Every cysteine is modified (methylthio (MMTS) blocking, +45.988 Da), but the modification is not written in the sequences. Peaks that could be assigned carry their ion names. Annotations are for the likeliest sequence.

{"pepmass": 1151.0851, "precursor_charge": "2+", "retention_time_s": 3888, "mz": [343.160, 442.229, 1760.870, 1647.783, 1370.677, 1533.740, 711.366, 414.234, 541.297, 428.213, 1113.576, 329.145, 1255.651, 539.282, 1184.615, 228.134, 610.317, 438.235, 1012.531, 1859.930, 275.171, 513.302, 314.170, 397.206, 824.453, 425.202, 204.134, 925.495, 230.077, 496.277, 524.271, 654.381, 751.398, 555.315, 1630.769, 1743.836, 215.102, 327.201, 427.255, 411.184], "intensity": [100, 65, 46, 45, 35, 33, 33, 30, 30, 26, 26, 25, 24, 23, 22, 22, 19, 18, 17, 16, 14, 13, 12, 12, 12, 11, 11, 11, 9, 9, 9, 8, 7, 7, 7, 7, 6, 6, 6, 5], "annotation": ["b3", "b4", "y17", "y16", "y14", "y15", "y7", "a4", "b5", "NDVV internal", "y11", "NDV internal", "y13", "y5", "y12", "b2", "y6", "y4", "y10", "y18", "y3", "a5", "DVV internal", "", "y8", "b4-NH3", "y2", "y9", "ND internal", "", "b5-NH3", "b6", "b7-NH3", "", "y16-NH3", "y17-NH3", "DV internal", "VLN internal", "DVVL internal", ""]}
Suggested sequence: LNDVVLNYDAATSTITATYAGK
Est. probability: 99%
PTMs: none
Calculated mass: 2300.1536 Da
Mass error: +0.9 ppm
Explained intensity: 96%
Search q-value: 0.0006

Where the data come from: Protease used: trypsin. Fragmentation by HCD.